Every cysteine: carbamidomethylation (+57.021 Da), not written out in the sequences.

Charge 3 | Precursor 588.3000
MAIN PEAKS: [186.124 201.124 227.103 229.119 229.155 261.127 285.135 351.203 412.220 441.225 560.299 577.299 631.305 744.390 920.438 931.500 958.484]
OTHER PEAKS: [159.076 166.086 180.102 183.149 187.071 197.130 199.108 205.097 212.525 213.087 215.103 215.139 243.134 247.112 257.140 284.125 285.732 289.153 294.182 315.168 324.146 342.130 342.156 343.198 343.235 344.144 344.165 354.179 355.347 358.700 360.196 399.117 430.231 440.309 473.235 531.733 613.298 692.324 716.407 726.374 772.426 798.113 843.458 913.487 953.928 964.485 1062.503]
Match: GEGKTSALVDLDPEGKF 0.99
Elemental formula: C77H123N19O28
Calculated mass: 1761.8785 Da
Explained intensity: 43%
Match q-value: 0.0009
Protein's organism: Caenorhabditis elegans
Neutral mass: 1761.878 Da
Order taken from the database: G1-E2, G3-T5, S6-A7, P13-E14
What each peak is: 159.076 a2, 166.086 y1, 187.071 b2, 284.125 int. PEG, 289.153 y5 2+, 294.182 y2, 315.168 int. EGK, 342.130 int. DPE, 344.144 int. DLD, 351.203 y3, 354.179 b4-H2O, 412.220 int. PEGK, 473.235 b5, 577.299 y5, 613.298 b7-H2O, 631.305 b7, 692.324 y6, 726.374 b8-H2O, 744.390 b8, 843.458 b9, 920.438 y8, 958.484 b10

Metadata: The sample is from Caenorhabditis elegans. Proteolytic enzyme: chymotrypsin.